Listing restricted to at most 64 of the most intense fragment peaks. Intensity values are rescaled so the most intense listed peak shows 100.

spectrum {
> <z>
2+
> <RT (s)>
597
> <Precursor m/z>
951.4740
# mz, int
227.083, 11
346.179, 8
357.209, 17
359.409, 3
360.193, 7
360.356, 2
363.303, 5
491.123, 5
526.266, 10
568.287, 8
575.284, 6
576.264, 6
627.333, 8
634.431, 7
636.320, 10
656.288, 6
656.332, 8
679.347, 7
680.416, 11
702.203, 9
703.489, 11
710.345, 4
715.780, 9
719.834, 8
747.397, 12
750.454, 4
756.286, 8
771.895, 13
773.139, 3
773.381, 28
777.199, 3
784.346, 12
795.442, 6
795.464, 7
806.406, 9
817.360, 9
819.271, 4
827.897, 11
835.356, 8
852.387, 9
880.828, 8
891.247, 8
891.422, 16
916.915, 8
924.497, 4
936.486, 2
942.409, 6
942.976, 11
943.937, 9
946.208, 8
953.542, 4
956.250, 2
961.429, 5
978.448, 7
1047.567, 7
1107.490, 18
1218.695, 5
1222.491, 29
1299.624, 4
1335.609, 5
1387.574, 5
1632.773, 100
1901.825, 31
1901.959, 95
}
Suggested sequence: [Carbamidomethyl]-IVSPLIDESSQTGGTGQR
P(correct): 40%
Neutral mass: 1900.933 Da
Fragment ions: b_3 at 357.209, y_3 at 360.193, y_6 at 575.284, b_6 at 680.416, y_15++ at 773.381, b_7 at 795.464, y_9 at 891.422, b_8 at 924.497, parent-NH3++ at 942.976, y_10-NH3 at 961.429, y_10 at 978.448, y_11 at 1107.490, y_13 at 1335.609, y_16 at 1632.773

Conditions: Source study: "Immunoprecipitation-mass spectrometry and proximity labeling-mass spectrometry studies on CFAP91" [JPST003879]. The sample was taken from Mus musculus. The study asks which proteins interact with or lie close to the radial spoke 3 protein CFAP91 in mouse testis and sperm. Testis lysates from wild-type mice and from Cfap91 knockout mice rescued with a CFAP91-BioID2-3xFLAG transgene were immunoprecipitated with anti-FLAG. Sperm from the same genotypes were biotin-labelled and streptavidin pull-downs were analysed by LC-MS/MS. Conditions of this sample: method: nanoLC-MS/MS, timsTOF Pro. Proteins were cut into peptides with trypsin.